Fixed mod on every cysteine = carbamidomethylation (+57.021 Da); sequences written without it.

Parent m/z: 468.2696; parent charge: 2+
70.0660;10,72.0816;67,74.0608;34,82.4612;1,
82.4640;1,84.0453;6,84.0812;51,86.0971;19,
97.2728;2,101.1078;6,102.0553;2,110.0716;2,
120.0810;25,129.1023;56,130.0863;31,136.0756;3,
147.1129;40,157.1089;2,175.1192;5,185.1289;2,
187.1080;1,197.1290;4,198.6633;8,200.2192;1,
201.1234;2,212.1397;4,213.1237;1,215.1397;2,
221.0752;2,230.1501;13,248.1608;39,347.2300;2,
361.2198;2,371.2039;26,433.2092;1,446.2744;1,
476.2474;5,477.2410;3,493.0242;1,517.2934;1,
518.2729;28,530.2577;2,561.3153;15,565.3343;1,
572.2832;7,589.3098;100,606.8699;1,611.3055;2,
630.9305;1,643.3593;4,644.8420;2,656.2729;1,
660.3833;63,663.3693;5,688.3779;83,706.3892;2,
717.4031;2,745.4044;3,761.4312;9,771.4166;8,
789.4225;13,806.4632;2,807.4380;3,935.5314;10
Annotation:
147.11: y1
248.16: y2
347.23: y3
565.33: y5
371.20: b3
518.27: b4
589.31: b5
688.38: b6
789.42: b7
129.10: y1-H2O
130.09: y1-NH3
230.15: y2-H2O
201.12: y4-NH3++
572.28: b5-NH3
771.42: b7-H2O
561.32: a5
660.38: a6
761.43: a7
935.53: parent
433.21: VDFA internal
72.08: immonium V
74.06: immonium T
84.08: immonium K-NH3
101.11: immonium K
120.08: immonium F
Interpretation: RVDFAVTK, 99%
PTMs: none | Elemental formula: C42H70N12O12 | Monoisotopic mass: 934.5236 Da | Explained intensity: 86% | Neutral mass: 934.525 Da

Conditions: Organism(s): Schistosoma mansoni. Proteins were subjected to digestion with trypsin.